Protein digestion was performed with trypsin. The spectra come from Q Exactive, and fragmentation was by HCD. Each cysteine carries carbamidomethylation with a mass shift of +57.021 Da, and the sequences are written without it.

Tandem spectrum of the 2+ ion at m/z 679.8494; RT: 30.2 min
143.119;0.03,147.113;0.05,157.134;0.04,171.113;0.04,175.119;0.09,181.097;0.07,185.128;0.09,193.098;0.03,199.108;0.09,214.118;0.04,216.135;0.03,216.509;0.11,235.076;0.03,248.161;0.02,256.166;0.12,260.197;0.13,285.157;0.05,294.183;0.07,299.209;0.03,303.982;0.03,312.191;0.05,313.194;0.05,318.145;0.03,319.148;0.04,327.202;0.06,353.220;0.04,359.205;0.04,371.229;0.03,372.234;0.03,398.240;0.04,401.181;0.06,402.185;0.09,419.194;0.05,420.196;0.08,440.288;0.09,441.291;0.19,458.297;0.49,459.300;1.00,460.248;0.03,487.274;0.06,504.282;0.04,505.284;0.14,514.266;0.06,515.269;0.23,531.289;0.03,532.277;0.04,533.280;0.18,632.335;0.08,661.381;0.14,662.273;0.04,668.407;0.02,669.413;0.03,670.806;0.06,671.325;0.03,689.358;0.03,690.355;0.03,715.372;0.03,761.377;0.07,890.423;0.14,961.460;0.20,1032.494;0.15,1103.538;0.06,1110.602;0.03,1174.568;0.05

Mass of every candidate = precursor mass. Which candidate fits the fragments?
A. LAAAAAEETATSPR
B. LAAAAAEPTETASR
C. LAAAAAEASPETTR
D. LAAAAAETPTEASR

LAAAAAEETATSPR, choice A. Matches among the b and y ions: 15 for A, 11 for B, 12 for C and 11 for D.

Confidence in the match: near certain
Assignments:
961.460,y9
1032.494,y10
890.423,y8
256.166,b3
185.128,b2
175.119,y1
632.335,y6
761.377,y7
514.266,y5-17
327.202,b4
1103.538,y11
1174.568,y12
285.157,internal-AAAA
214.118,internal-AAA
359.205,y3
398.240,b5
157.134,a2
531.289,y5
299.209,a4
460.248,y4